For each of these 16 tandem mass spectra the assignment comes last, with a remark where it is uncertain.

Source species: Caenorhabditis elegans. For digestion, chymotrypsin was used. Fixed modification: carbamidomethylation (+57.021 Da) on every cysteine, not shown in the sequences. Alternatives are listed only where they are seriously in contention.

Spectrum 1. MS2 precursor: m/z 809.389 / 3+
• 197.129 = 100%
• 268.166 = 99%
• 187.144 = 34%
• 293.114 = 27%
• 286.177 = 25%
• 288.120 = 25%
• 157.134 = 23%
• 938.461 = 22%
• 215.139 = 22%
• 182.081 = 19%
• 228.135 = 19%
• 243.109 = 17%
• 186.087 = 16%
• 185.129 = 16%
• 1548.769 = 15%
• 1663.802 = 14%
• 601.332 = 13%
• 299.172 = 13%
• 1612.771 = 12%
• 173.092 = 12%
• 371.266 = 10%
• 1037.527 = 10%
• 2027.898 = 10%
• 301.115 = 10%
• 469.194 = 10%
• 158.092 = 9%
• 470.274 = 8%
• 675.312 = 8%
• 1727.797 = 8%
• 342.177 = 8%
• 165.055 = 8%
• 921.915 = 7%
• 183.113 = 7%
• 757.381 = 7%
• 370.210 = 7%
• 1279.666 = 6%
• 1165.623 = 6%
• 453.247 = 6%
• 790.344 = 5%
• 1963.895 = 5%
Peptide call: LTAINADN(deam)GEM(ox)NKVKNQVTGEY (confidence 95%)
Protein: Probable aconitate hydratase, mitochondrial (aco-2, P34455)
Location: 613-634
Protein's organism: Caenorhabditis elegans
Identified fragments:
157.134	AI-CO internal
158.092	NA-CO internal
173.092	TA internal
182.081	y1
185.129	AI internal
186.087	NA internal
187.144	a2
197.129	b2-H2O
215.139	b2
228.135	IN internal
243.109	NQ internal
268.166	b3-H2O
286.177	b3
288.120	TGE internal
293.114	y2-H2O
299.172	AIN internal
301.115	NAD internal
342.177	NQV internal
370.210	AINA internal
469.194	y4
470.274	VKNQ internal
921.915	y16 2+
938.461	y8
1037.527	y9
1165.623	y10
1279.666	y11
1548.769	y14-CH4SO
1612.771	y14
1663.802	y15-CH4SO
1727.797	y15
1963.895	y18-CH4SO
2027.898	y18

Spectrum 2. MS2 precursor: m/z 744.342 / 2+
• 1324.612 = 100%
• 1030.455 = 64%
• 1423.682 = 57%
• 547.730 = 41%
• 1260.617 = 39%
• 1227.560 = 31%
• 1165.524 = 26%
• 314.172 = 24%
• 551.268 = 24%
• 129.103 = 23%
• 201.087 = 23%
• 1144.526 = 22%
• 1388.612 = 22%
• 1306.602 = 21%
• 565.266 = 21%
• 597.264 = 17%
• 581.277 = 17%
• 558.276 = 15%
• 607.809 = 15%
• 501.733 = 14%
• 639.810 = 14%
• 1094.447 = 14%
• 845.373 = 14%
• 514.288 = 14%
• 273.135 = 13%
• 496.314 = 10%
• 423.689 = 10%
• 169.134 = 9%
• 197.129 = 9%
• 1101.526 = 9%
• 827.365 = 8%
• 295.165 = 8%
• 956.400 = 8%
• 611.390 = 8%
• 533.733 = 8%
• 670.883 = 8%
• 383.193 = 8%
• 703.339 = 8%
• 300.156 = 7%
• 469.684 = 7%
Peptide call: VPM(ox)GIEEQVGVIY and a calcium ion in place of two protons (+37.947 Da), position not fixed by the fragments (confidence 90%)
Protein: ATP synthase subunit alpha, mitochondrial (atp-1, Q9XXK1)
Location: 462-474
Protein's organism: Caenorhabditis elegans
Identified fragments:
169.134	a2
197.129	b2
295.165	y2
827.365	y7-H2O
845.373	y7
956.400	y8-H2O
1030.455	b10-CH4SO
1094.447	b10
1144.526	y10
1227.560	y11-CH4SO
1306.602	b12
1324.612	y12-CH4SO
1388.612	y12

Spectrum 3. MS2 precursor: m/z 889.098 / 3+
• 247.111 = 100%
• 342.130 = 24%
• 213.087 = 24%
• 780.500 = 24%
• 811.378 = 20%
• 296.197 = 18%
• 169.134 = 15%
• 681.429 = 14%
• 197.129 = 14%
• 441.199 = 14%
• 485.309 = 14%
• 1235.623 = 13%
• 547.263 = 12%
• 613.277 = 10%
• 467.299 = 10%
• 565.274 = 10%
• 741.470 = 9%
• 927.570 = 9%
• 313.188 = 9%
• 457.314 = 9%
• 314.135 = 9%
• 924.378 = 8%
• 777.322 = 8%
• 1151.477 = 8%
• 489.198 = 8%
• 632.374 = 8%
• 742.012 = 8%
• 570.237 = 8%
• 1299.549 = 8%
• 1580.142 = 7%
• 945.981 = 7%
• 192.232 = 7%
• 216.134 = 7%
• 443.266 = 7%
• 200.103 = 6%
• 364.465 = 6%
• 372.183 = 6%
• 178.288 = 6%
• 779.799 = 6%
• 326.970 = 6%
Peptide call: VSKGLPVVFPDEVEENDPTHAGTPM (confidence 90%)
Protein: Dystroglycan 1 (dgn-1, Q22629)
Location: 510-534
Protein's organism: Caenorhabditis elegans
Identified fragments:
169.134	PV-CO internal
197.129	PV internal
213.087	PD internal
216.134	SK internal
247.111	y2
296.197	PVV internal
314.135	DPT internal
342.130	PDE internal
441.199	PDEV internal
443.266	PVVF internal
457.314	a5
467.299	b5-H2O
485.309	b5
489.198	FPDE internal
565.274	PTHAGT internal
570.237	PDEVE internal
613.277	y6
681.429	b7
780.500	b8
811.378	y8
927.570	b9
1151.477	y11-H2O

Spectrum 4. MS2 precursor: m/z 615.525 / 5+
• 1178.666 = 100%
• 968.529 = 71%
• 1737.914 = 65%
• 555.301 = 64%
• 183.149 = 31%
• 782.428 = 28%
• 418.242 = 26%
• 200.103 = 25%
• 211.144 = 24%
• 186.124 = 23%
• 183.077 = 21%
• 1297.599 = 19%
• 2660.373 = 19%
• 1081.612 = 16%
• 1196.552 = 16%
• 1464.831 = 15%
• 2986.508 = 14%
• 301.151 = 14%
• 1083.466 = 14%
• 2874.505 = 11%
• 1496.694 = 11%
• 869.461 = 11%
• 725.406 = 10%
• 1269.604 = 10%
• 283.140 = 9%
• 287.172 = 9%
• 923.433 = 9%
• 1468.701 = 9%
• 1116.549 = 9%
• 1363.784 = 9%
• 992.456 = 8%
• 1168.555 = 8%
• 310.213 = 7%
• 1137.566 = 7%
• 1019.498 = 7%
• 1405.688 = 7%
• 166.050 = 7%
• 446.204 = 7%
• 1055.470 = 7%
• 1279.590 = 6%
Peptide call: AQTIGHLDRDASACITGKPIVSGGIHGRVS (confidence 99%)
Protein: Glutamate dehydrogenase (gdh-1, Q23621)
Location: 219-248
Protein's organism: Caenorhabditis elegans
Identified fragments:
183.077	b2-NH3
183.149	PI-CO internal
186.124	GK internal
200.103	b2
211.144	PI internal
283.140	b3-H2O
287.172	TGK internal
301.151	b3
310.213	PIV internal
418.242	y4
446.204	ACIT internal
555.301	y5
725.406	y7
782.428	y8
869.461	y9
968.529	y10
1081.612	y11
1178.666	y12
1363.784	y14
1464.831	y15
1468.701	a14
1496.694	b14
2660.373	y26
2874.505	y28

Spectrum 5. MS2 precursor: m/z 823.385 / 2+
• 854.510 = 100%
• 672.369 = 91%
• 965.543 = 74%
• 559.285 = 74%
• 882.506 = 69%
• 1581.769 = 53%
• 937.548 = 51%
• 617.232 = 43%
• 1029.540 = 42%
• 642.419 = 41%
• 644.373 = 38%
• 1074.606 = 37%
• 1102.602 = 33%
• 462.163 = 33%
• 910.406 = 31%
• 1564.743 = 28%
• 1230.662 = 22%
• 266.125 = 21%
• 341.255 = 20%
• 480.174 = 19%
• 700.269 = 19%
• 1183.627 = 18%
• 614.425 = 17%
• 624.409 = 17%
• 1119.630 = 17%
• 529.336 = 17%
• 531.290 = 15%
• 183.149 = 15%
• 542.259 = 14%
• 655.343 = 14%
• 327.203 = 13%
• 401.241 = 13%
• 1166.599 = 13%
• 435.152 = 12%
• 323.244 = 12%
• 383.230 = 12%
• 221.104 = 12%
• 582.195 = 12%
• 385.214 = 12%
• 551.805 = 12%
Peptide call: RSVSELPIM(ox)HQDW(diox) (confidence 85%)
Identified fragments:
385.214	b7 2+
462.163	y3-H2O
480.174	y3
531.290	a5
542.259	b5-NH3
559.285	b5
617.232	y4
644.373	a6
655.343	b6-NH3
672.369	b6
700.269	y5-CH4SO
854.510	a8
882.506	b8
910.406	y7-CH4SO
965.543	b9-CH4SO
1029.540	b9
1102.602	b10-CH4SO
1166.599	b10
1230.662	b11-CH4SO

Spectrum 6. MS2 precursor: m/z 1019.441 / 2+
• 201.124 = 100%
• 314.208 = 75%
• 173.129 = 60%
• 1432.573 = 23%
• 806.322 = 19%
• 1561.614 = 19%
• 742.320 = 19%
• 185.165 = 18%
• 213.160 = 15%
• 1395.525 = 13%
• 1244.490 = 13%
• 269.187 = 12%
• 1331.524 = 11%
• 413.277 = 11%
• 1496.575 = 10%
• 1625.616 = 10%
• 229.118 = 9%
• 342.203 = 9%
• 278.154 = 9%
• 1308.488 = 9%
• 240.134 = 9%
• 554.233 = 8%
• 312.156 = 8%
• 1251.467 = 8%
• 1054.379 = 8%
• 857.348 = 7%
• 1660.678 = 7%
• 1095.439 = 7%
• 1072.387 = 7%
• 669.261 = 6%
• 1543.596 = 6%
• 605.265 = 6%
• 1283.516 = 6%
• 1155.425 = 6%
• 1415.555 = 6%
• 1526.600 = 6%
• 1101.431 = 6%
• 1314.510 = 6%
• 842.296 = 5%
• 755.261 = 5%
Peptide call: SILVETSGSNEDHDM(ox)EKM (confidence 98%)
Protein: D-2-hydroxyglutarate dehydrogenase, mitochondrial (dhgd-1, G5EE46)
Location: 307-324
Protein's organism: Caenorhabditis elegans
Identified fragments:
173.129	a2
185.165	LV-CO internal
201.124	b2
213.160	LV internal
229.118	VE internal
278.154	y2
314.208	b3
342.203	LVE internal
413.277	b4
554.233	y4
605.265	y5-CH4SO
669.261	y5
742.320	y6-CH4SO
806.322	y6
857.348	y7-CH4SO
1244.490	y11-CH4SO
1251.467	y10
1308.488	y11
1331.524	y12-CH4SO
1395.525	y12
1432.573	y13-CH4SO
1496.575	y13
1561.614	y14-CH4SO
1625.616	y14
1660.678	y15-CH4SO

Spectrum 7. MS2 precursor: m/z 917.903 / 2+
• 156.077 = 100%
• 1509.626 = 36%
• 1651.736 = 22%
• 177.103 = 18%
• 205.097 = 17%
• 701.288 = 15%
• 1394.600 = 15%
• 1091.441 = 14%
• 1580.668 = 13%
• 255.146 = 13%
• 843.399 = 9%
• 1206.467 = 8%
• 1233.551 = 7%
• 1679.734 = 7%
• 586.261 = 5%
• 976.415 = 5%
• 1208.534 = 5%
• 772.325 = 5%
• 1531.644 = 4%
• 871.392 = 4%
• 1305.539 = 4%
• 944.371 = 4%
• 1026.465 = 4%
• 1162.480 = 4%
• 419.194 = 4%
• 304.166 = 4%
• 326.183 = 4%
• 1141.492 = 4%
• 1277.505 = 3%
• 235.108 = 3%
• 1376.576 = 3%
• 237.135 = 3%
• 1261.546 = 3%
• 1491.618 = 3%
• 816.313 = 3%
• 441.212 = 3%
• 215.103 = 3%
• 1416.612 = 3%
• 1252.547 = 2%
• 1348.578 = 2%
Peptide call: GFVDFQDQRDADDAVH (confidence 99%)
Protein: Probable splicing factor, arginine/serine-rich 2 (rsp-2, Q23120)
Location: 38-53
Protein's organism: Caenorhabditis elegans
Identified fragments:
156.077	y1
177.103	a2
205.097	b2
215.103	VD internal
237.135	y2-H2O
255.146	y2
304.166	b3
326.183	y3
419.194	b4
441.212	y4
1026.465	y9
1141.492	y10
1208.534	b10
1394.600	b12
1416.612	y12
1491.618	b13-H2O
1509.626	b13
1531.644	y13
1580.668	b14
1651.736	a15
1679.734	b15

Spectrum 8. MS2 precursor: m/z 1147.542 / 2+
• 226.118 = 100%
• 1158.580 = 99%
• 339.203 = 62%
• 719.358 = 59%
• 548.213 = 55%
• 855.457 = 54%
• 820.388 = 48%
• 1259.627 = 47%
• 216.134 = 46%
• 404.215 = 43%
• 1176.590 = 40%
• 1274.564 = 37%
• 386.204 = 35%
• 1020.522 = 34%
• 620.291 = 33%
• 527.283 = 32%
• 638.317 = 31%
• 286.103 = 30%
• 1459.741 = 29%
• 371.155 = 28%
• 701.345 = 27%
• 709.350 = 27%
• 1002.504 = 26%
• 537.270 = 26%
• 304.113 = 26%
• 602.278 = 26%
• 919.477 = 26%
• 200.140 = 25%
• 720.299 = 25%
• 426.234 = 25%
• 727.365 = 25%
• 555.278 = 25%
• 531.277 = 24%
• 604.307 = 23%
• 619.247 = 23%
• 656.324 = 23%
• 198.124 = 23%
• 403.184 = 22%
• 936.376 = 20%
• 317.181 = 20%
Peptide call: TSKSSEVSITPQISETAKS(ph)SF (confidence 50%); or TSKSSEVSITPQISETAKSS(ph)F (confidence 35%); or TSKSSEVSITPQISET(ph)AKSSF (confidence 5%)
Positional isomers that this scan does not fully resolve.
Protein: Synaptonemal complex protein 4 (syp-4, Q9N5K3)
Location: 289-309
Protein's organism: Caenorhabditis elegans
Identified fragments, assuming the first:
286.103	SSE-H2O internal
304.113	SSE internal
317.181	b3
339.203	PQI internal
386.204	b4-H2O
403.184	SSEV internal
404.215	b4
426.234	PQIS internal
548.213	y4
555.278	PQISE internal
602.278	b6-H2O
619.247	y5
620.291	b6
656.324	PQISET internal
701.345	b7-H2O
719.358	b7
720.299	y6
919.477	b9
936.376	y8
1002.504	b10-H2O
1020.522	b10
1176.590	y11-H3PO4
1274.564	y11

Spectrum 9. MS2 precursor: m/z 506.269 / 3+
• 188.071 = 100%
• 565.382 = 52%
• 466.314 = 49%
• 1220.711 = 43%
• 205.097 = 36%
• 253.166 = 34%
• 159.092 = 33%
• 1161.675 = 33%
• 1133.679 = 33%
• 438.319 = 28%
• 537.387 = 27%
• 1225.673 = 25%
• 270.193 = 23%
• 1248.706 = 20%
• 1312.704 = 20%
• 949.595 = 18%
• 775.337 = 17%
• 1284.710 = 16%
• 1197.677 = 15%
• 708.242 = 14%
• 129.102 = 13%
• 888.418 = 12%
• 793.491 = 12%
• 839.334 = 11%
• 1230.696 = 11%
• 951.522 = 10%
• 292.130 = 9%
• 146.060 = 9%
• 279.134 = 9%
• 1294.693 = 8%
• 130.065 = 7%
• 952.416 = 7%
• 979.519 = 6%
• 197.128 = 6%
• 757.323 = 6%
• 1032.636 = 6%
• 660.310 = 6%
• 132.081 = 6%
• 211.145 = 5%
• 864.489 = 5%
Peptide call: IRPVVIDRM(ox)ESW (confidence 99%)
Protein: Peptidase M3A/M3B catalytic domain-containing protein (eelo-2, O62512)
Location: 378-389
Protein's organism: Caenorhabditis elegans
Identified fragments:
159.092	immonium W
197.128	PV internal
205.097	y1
253.166	b2-NH3
270.193	b2
292.130	y2
438.319	a4
466.314	b4
537.387	a5
565.382	b5
660.310	y5-CH4SO
775.337	y6-CH4SO
793.491	b7
839.334	y6
888.418	y7-CH4SO
949.595	b8
952.416	y7
1032.636	b9-CH4SO
1161.675	b10-CH4SO
1197.677	a10
1225.673	b10
1248.706	b11-CH4SO
1284.710	a11
1294.693	b11-H2O
1312.704	b11

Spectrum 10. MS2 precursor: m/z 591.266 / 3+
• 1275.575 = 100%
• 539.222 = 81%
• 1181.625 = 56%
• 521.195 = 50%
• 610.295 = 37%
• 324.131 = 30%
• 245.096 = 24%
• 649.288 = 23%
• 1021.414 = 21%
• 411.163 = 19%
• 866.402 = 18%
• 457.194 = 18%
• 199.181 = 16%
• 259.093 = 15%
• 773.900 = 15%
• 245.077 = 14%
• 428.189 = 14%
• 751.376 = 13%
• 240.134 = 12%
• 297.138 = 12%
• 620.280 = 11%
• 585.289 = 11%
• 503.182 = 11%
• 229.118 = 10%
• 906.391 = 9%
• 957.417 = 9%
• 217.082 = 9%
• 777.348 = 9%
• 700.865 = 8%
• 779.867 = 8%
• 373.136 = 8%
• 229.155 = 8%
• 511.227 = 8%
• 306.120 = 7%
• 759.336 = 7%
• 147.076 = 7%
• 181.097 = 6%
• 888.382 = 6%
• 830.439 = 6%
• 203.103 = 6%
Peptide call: DAHSQVLDEQKPM(ox)EE (confidence 99%)
Protein: Glutamate dehydrogenase (gdh-1, Q23621)
Location: 23-37
Protein's organism: Caenorhabditis elegans
Identified fragments:
217.082	DE-CO internal
229.118	LD internal
245.077	DE internal
245.096	PM(ox) internal
259.093	y2-H2O
306.120	b3-H2O
324.131	b3
373.136	DEQ internal
411.163	b4
457.194	y4-CH4SO
503.182	y4-H2O
511.227	a5
521.195	y4
539.222	b5
585.289	y5-CH4SO
620.280	b6-H2O
649.288	y5
751.376	b7
759.336	y6-H2O
777.348	y6
866.402	b8
888.382	y7-H2O
906.391	y7
957.417	y8-CH4SO
1021.414	y8

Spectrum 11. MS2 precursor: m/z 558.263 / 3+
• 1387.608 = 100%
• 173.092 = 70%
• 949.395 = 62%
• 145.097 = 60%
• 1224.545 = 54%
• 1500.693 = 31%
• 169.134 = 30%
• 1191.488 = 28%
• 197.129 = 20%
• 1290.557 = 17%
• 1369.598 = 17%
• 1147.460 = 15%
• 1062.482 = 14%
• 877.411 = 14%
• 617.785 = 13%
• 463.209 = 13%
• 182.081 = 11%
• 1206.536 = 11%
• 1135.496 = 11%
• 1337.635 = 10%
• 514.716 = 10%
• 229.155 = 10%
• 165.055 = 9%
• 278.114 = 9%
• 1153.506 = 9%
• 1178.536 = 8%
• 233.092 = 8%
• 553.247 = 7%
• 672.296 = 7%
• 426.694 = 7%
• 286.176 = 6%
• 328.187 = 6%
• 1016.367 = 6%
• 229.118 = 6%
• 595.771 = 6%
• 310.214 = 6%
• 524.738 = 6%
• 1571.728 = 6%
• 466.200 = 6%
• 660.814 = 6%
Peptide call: TALPVIETQAGDVSAY with a calcium ion in place of two protons (+37.947 Da) (unlocalised) (confidence 40%)
Identified fragments:
145.097	a2
169.134	PV-CO internal
173.092	b2
182.081	y1
197.129	PV internal
286.176	b3
310.214	LPV internal
463.209	y13 3+
1191.488	y11
1290.557	y12
1369.598	y13-H2O
1387.608	y13
1500.693	y14
1571.728	y15

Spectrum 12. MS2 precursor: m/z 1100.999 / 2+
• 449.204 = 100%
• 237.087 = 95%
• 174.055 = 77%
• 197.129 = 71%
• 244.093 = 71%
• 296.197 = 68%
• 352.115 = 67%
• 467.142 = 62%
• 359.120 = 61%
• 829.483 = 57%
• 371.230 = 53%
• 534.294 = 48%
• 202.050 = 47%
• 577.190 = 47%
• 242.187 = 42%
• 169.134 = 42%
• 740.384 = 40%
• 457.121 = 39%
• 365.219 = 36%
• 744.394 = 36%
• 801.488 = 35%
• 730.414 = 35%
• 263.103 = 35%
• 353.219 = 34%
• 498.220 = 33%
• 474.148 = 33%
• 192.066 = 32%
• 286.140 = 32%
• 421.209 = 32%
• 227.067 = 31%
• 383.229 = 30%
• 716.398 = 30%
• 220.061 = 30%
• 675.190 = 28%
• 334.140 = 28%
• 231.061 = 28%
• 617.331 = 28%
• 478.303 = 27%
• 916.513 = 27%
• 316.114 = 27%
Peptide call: IKEYPVVSIEDAFDQDDW(diox) (confidence 90%)
Protein: Enolase (enol-1, Q27527)
Location: 285-302
Protein's organism: Caenorhabditis elegans
Identified fragments:
237.087	y1
242.187	b2
296.197	PVV internal
316.114	EDA internal
334.140	DAF internal
352.115	y2
353.219	b3-H2O
359.120	DQD internal
371.230	b3
383.229	PVVS internal
421.209	KEY internal
467.142	y3
474.148	DQDD internal
534.294	b4
577.190	y4-H2O
730.414	b6
801.488	a7
829.483	b7
916.513	b8

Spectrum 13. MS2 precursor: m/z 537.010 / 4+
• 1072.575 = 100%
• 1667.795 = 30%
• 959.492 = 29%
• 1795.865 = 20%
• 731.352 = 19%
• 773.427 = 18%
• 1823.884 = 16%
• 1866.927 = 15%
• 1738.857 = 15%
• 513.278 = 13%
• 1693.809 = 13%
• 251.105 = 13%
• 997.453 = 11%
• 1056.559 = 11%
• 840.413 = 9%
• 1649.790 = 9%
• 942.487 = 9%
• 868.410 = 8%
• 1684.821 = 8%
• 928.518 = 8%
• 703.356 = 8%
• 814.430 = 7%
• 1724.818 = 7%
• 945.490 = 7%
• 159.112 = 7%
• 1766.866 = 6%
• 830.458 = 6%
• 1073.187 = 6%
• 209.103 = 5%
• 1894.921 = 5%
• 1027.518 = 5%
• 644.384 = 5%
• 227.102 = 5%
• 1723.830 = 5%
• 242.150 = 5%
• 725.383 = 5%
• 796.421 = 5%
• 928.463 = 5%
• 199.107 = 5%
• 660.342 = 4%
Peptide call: AGRIDSMHEVRGKDDVGATM (confidence 90%)
Protein: Elongation factor G, mitochondrial (gfm-1, Q9XV52)
Location: 68-87
Protein's organism: Caenorhabditis elegans
Identified fragments:
251.105	y2
513.278	b5
703.356	a7
731.352	b7
840.413	a8
868.410	b8
997.453	b9
1649.790	b15-H2O
1667.795	b15
1738.857	a16
1766.866	b16
1823.884	b17
1866.927	a18
1894.921	b18

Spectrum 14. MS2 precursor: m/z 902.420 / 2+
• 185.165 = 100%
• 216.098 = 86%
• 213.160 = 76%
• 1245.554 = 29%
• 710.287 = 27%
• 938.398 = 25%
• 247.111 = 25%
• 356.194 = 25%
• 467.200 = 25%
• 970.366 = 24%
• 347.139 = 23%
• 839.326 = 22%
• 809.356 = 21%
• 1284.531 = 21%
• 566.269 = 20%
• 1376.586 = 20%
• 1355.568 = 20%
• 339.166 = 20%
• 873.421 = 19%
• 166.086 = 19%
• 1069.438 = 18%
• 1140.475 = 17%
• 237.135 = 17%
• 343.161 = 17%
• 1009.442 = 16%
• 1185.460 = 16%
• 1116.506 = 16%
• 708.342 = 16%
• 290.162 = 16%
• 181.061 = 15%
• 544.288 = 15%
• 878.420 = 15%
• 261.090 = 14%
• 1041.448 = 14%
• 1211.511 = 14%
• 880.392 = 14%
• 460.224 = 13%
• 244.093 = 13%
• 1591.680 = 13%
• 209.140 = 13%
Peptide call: IVSQMENESNQHVAAF (confidence 90%)
Identified fragments:
166.086	y1
185.165	a2
213.160	b2
347.139	SQM internal
467.200	SNQH internal
544.288	y5
873.421	y8
1116.506	y10
1245.554	y11
1376.586	y12
1591.680	y14

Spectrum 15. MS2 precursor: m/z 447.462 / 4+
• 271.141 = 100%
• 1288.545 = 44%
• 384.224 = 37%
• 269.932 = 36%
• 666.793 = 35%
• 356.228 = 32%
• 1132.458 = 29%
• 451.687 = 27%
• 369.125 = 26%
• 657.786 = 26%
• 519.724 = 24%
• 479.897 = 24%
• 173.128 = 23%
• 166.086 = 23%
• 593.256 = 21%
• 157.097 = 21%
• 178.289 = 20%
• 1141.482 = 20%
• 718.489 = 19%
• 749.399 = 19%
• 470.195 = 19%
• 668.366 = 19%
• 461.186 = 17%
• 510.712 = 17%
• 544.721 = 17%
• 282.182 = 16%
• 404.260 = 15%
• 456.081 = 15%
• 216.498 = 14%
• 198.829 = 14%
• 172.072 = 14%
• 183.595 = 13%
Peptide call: VGNIASLTEDEIRQGF with a calcium ion in place of two protons (+37.947 Da); the site is not settled (confidence 90%)
Protein: Cytotoxic granule-associated RNA binding protein tiar-1 (tiar-1, Q95QV8)
Location: 245-260
Protein's organism: Caenorhabditis elegans
Identified fragments:
157.097	b2
166.086	y1
271.141	b3
356.228	a4
384.224	b4
451.687	y7 2+
657.786	y11-H2O 2+
666.793	y11 2+
749.399	y6
1132.458	y9

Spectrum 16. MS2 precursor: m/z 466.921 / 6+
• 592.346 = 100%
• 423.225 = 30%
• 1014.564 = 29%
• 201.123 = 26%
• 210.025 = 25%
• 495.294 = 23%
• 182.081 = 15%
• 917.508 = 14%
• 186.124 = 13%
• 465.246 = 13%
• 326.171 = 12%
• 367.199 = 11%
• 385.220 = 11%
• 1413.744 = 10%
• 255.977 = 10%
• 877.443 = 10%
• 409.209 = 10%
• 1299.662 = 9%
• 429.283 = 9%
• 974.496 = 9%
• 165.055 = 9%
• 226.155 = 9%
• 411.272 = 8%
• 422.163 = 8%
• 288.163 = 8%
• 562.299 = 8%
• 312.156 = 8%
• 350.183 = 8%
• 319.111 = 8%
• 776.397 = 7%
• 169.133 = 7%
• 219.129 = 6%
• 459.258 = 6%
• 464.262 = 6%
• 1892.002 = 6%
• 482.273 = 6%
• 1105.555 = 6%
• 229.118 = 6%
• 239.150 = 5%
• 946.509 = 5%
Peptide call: QKQPPVDLGEGKTKEFPPLDPKGKY (confidence 90%)
Identified fragments:
182.081	y1
186.124	GK internal
201.123	DL-CO internal
226.155	PK internal
229.118	DL internal
239.150	b2-H2O
288.163	y5-NH3 2+
312.156	PVD internal
326.171	PLD internal
367.199	y3
385.220	b3
409.209	PPVD internal
411.272	PKGK internal
423.225	PPLD internal
459.258	y8 2+
464.262	b4-H2O
465.246	b4-NH3
482.273	b4
495.294	y4
562.299	b5-NH3
592.346	y5
776.397	b7-NH3
917.508	y8
946.509	b9-NH3
1014.564	y9